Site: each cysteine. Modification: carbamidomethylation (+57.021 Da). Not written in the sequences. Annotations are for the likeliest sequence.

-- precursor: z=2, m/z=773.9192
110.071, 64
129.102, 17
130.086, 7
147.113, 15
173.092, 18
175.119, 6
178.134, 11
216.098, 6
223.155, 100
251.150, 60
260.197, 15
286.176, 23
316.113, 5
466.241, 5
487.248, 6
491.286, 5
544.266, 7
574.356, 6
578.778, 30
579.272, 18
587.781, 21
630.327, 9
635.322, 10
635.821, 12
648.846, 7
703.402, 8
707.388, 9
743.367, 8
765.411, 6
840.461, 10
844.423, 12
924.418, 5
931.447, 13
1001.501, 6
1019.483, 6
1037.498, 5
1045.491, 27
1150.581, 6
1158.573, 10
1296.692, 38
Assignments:
110.071	imm H
129.102	y1-H2O+
130.086	y1-NH3+
147.113	y1+
216.098	internal SQ
223.155	a2+
251.150	b2+
260.197	y2+
466.241	b4+
487.248	b8++
544.266	b9++
574.356	y5+
578.778	b10-H2O++
579.272	b10-NH3++
587.781	b10++
635.322	b11-H2O++
635.821	b11-NH3++
648.846	y11++
703.402	y6+
707.388	b6+
765.411	p-NH3++
840.461	y7+
1296.692	y11+
Proposed peptide: HISQLQHENSILK
Est. probability: 99%
Modified residues: none
Chemical formula: C67H111N21O21
Cleavages seen: 9 of 12
Taxon: Homo sapiens

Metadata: The sample material stems from Homo sapiens. Experimental condition: run type: fraction series; strain: MHCC97H; material: cells; health: hepatocellular carcinoma; method: Q Exactive, data-dependent LC-MS/MS. Note that fragmentation was by HCD.